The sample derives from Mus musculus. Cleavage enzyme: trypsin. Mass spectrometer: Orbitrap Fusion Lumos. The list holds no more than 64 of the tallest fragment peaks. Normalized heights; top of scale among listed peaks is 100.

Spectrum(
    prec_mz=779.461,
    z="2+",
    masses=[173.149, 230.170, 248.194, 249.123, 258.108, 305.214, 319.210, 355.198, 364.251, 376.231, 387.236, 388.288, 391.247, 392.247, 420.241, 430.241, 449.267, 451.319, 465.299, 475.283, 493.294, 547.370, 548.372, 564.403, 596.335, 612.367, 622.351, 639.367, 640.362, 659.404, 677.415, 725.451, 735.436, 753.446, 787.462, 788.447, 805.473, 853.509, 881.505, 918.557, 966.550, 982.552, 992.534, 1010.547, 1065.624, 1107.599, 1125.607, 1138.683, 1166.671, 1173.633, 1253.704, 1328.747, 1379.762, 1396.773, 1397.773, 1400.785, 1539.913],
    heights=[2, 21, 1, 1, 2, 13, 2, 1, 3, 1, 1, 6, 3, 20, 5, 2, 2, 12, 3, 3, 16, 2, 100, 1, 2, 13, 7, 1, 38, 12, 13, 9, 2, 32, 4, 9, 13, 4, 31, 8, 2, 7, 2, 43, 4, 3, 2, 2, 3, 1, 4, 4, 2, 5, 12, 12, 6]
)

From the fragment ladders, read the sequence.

For precursor m/z 779.461 and charge 2+: neutral mass 1556.907 Da.

y ladder, starting at 19.018 for water plus a proton, read from the C-terminus:
y1 451.319: +432.301 = K(+304.21)
y2 548.372: +97.053 = P
y3 677.415: +129.043 = E
y4 805.473: +128.058 = Q
y5 918.557: +113.084 = L/I
y6 1065.624: +147.067 = F
y7 1166.671: +101.047 = T
MH+ - last y ion: 391.24 = S with the terminal +304.21

b-ion ladder, read starting at the N-terminus, from a single proton (1.007):
b1 392.247: +391.240 = S with the terminal +304.21
b2 493.294: +101.047 = T
b3 640.362: +147.068 = F
b4 753.446: +113.084 = L/I
b5 881.505: +128.059 = Q
b6 1010.547: +129.042 = E
b7 1107.599: +97.052 = P
End of the b ladder to MH+ - H2O: 432.31 = K(+304.21)

For the matched peptide, [+304.2071]-STFIQEPK[+304.2071], the calculated mass is 1556.906 Da. The masses do not tell L from I, so that choice is not read from the ladders.

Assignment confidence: 99%
Assigned peaks: internal TF = 249.123, internal QE = 258.108, whole tag = 305.214, a1 = 364.251, b1 = 392.247, y1 = 451.319, a2 = 465.299, b2-18 = 475.283, b2 = 493.294, y2 = 548.372, a3 = 612.367, b3-18 = 622.351, b3 = 640.362, y3-18 = 659.404, y3 = 677.415, a4 = 725.451, b4-18 = 735.436, b4 = 753.446, y4-18 = 787.462, y4-17 = 788.447, y4 = 805.473, a5 = 853.509, b5 = 881.505, y5 = 918.557, a6 = 982.552, b6-18 = 992.534, b6 = 1010.547, y6 = 1065.624, b7 = 1107.599, y7 = 1166.671